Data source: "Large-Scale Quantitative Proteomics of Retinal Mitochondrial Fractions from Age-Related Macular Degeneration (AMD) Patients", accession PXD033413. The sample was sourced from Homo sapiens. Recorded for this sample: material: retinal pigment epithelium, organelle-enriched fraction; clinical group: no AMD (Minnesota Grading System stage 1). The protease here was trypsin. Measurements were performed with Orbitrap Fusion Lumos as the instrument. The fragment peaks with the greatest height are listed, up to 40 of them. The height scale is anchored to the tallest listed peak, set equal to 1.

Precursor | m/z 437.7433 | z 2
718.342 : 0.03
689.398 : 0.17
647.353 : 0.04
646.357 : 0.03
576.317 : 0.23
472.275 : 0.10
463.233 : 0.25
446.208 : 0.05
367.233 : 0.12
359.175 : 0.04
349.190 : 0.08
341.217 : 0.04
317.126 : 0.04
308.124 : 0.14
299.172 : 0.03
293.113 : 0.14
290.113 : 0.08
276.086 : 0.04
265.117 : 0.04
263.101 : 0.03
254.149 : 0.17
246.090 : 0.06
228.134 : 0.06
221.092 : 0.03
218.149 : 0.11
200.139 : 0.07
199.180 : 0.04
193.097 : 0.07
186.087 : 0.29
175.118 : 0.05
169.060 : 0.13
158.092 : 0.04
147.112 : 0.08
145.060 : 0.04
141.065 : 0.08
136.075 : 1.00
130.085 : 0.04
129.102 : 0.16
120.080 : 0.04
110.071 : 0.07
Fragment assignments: 129.102 [y_1-H2O], 130.085 [y_1-NH3], 147.112 [y_1], 158.092 [a_2], 169.060 [b_2-NH3], 186.087 [b_2], 200.139 [y_2-H2O], 218.149 [y_2], 299.172 [b_3], 317.126 [int. NMA], 341.217 [int. NLL], 349.190 [y_3], 359.175 [int. LNM], 446.208 [y_4-NH3], 463.233 [y_4], 576.317 [y_5], 689.398 [y_6]
Proposed sequence: ANLLNMAK - 99%
Modified residues: none
Chemical formula: C37H67N11O11S
Share of listed intensity explained: 43%
Cleavages seen: 6 of 7
From protein: RUN and FYVE domain-containing protein 2 (RUFY2, Q8WXA3)
Neutral mass: 873.472 Da